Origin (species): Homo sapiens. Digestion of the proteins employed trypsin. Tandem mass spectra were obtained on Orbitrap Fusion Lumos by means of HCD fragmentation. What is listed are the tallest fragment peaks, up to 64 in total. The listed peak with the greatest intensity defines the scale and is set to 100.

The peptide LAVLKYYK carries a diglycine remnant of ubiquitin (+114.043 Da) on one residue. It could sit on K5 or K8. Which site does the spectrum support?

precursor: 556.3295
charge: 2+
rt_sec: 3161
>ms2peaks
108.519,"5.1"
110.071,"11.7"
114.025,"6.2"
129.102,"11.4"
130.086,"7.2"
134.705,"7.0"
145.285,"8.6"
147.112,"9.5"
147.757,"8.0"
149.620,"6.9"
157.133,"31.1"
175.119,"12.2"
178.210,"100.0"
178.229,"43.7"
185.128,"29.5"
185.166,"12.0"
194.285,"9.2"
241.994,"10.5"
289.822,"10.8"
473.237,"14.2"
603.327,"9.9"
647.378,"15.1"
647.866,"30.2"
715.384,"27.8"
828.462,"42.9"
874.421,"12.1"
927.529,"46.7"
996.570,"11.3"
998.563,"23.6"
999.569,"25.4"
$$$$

The modification sits at K5, so the peptide is LAVLK(gg)YYK. On the basis of y1 at 147.112 and y3 at 473.237, the site that fits is K5, not K8.

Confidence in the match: firm
Peak assignments:
* 147.112 = y1
* 473.237 = y3
* 715.384 = y4
* 828.462 = y5
* 927.529 = y6
* 998.563 = y7
* 185.128 = b2
* 129.102 = y1-H2O
* 130.086 = y1-NH3
* 157.133 = a2
* 999.569 = y7 isotope